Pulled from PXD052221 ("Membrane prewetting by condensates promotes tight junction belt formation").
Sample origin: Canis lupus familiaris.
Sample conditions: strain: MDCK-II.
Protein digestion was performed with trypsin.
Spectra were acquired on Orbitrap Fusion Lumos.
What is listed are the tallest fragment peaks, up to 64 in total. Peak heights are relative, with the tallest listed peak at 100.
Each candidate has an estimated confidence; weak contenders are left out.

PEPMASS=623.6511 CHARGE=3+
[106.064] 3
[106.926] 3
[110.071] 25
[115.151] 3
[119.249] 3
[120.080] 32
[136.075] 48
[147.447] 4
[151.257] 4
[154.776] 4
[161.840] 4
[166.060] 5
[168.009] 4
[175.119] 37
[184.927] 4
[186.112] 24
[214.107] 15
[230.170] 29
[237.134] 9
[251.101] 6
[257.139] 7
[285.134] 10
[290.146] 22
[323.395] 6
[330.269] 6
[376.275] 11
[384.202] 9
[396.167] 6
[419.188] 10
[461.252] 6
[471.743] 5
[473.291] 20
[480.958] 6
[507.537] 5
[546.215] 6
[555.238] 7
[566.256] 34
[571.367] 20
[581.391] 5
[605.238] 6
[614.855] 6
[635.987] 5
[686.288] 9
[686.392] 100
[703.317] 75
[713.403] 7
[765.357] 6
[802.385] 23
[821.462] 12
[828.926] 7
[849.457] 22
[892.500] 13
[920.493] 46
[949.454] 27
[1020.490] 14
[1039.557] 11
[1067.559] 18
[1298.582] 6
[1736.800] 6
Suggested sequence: [+229.1629]-LK[+100.0160]DYAFVHFEDR [fairly confident]
Mods: a TMT 6/10/11-plex tag on the N-terminus and succinylation on K2
Chemical formula: C84[13C]4H126N19[15N]O25
Theoretical neutral mass: 1867.9308 Da
Precursor error: +0.4 ppm
Matched intensity: 74%
Interpreted peaks:
[106.064] 3 (unassigned)
[106.926] 3 (unassigned)
[110.071] 25 (imm(H))
[115.151] 3 (unassigned)
[119.249] 3 (unassigned)
[120.080] 32 (imm(F))
[136.075] 48 (imm(Y))
[147.447] 4 (unassigned)
[151.257] 4 (unassigned)
[154.776] 4 (unassigned)
[161.840] 4 (unassigned)
[166.060] 5 (unassigned)
[168.009] 4 (unassigned)
[175.119] 37 (y1)
[184.927] 4 (unassigned)
[186.112] 24 (unassigned)
[214.107] 15 (unassigned)
[230.170] 29 (intact tag)
[237.134] 9 (int(VH))
[251.101] 6 (unassigned)
[257.139] 7 (int(HF-CO))
[285.134] 10 (int(HF))
[290.146] 22 (y2)
[323.395] 6 (unassigned)
[330.269] 6 (unassigned)
[376.275] 11 (unassigned)
[384.202] 9 (int(FVH))
[396.167] 6 (unassigned)
[419.188] 10 (y3)
[461.252] 6 (unassigned)
[471.743] 5 (unassigned)
[473.291] 20 (unassigned)
[480.958] 6 (unassigned)
[507.537] 5 (unassigned)
[546.215] 6 (unassigned)
[555.238] 7 (unassigned)
[566.256] 34 (y4)
[571.367] 20 (b2)
[581.391] 5 (unassigned)
[605.238] 6 (unassigned)
[614.855] 6 (unassigned)
[635.987] 5 (unassigned)
[686.288] 9 (y5-NH3)
[686.392] 100 (b3)
[703.317] 75 (y5)
[713.403] 7 (unassigned)
[765.357] 6 (unassigned)
[802.385] 23 (y6)
[821.462] 12 (a4)
[828.926] 7 (unassigned)
[849.457] 22 (b4)
[892.500] 13 (a5)
[920.493] 46 (b5)
[949.454] 27 (y7)
[1020.490] 14 (y8)
[1039.557] 11 (unassigned)
[1067.559] 18 (b6)
[1298.582] 6 (y10)
[1736.800] 6 (unassigned)